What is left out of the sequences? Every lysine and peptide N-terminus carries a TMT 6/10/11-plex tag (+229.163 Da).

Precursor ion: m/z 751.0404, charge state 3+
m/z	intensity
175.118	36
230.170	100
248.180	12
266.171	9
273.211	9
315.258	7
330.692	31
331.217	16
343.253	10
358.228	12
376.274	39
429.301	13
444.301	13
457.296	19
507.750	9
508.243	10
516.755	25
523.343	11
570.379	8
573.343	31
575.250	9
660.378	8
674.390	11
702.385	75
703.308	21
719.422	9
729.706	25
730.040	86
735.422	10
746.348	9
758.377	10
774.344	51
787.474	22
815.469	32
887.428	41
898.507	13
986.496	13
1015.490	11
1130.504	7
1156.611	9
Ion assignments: 175.118 y1+; 266.171 y4++; 660.378 y5+; 330.692 y5++; 516.755 y8++; 331.217 b1+; 444.301 b2+; 573.343 b3+; 702.385 b4+; 815.469 b5+; 758.377 y6-NH3+; 887.428 y7-NH3+; 507.750 y8-H2O++; 508.243 y8-NH3++; 1130.504 y9-NH3+; 898.507 b6-CH4SO+; 674.390 a4+; 787.474 a5+; 729.706 precursor-CH4SO+++; 230.170 tag ion
Sequence: TIEEIM[+15.9949]AADQEDESLRR, 0.99
Elemental formula: C89[13C]4H156N25[15N]O36S; Calculated mass: 2250.1001 Da; Explained intensity: 59%; Cleavages seen: 9 of 16; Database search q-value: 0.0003; Measured neutral mass: 2250.099 Da; Residues the ladder does not order: M6-D9, Q10-D12, S14-R16

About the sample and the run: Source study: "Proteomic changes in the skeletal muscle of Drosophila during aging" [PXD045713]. Sample: Drosophila melanogaster. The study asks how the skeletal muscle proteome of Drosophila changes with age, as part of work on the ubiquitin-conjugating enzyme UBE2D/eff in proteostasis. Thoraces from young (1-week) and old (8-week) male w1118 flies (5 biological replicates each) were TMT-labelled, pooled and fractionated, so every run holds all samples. Sample details: run type: fraction series; strain: w1118; material: thorax (skeletal muscle), male; mixed conditions: age 1 week and 8 weeks; fraction: 4. The proteins were cleaved with trypsin. Spectra from Orbitrap Fusion, fragmentation method HCD.